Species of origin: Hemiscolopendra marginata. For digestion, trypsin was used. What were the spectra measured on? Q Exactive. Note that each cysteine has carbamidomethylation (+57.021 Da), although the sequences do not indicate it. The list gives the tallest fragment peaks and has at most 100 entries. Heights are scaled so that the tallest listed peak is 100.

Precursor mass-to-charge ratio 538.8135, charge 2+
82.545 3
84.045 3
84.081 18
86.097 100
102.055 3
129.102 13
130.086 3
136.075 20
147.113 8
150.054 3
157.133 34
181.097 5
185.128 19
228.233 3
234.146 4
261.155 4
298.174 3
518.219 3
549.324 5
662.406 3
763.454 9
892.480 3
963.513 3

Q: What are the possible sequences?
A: {"LAETLTTISK": "firm"}

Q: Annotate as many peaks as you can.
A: {"imm E-H2O": 84.05, "imm K-NH3": 84.08, "imm L/I": 86.10, "imm E": 102.06, "y(1)-H2O+": 129.10, "y(1)-NH3+": 130.09, "y(1)+": 147.11, "a(2)+": 157.13, "b(2)+": 185.13, "y(2)+": 234.15, "y(5)+": 549.32, "y(6)+": 662.41, "y(7)+": 763.45}

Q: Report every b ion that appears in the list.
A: b2.

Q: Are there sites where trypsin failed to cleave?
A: No.